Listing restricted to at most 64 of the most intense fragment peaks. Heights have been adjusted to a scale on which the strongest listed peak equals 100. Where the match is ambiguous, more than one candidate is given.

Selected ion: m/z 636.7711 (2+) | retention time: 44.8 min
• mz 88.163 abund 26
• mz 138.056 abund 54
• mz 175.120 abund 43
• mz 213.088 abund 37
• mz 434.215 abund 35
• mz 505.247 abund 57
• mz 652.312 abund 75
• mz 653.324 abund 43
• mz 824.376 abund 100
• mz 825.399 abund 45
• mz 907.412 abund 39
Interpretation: ETAM[Oxidation]GDFAQMR (99%)
PTMs: oxidation on M4
Mass error: +0.1 ppm
Share of listed intensity explained: 63%
Bond coverage: 5 of 10
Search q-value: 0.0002
From protein: Amino acid ABC transporter, amino acid-binding protein/permease protein (SP_0453, A0A0H2UNP9)
Location: 171-181
Protein's organism: Streptococcus pneumoniae
Stretches of unproven order: E1-M4, G5-D6, Q9-M10
Peak labels:
• mz 88.163 abund 26 <?>
• mz 138.056 abund 54 <?>
• mz 175.120 abund 43 <y1>
• mz 213.088 abund 37 <b2-H2O>
• mz 434.215 abund 35 <y3>
• mz 505.247 abund 57 <y4>
• mz 652.312 abund 75 <y5>
• mz 653.324 abund 43 <?>
• mz 824.376 abund 100 <y7>
• mz 825.399 abund 45 <?>
• mz 907.412 abund 39 <?>

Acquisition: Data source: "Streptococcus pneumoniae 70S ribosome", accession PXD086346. The material is from Streptococcus pneumoniae TIGR4. The study checks for ribosomal protein bL27 and its N-terminal processing in purified 70S ribosomes of Streptococcus pneumoniae. Ribosomes from wild-type TIGR4 are compared with those from a TIGR4 mutant lacking the Prp protease, one run each. Experimental condition: strain: TIGR4; material: purified 70S ribosome; extract: in-gel trypsin digest, three gel slices. Proteins were proteolysed with trypsin. Note that the instrument was Q Exactive HF.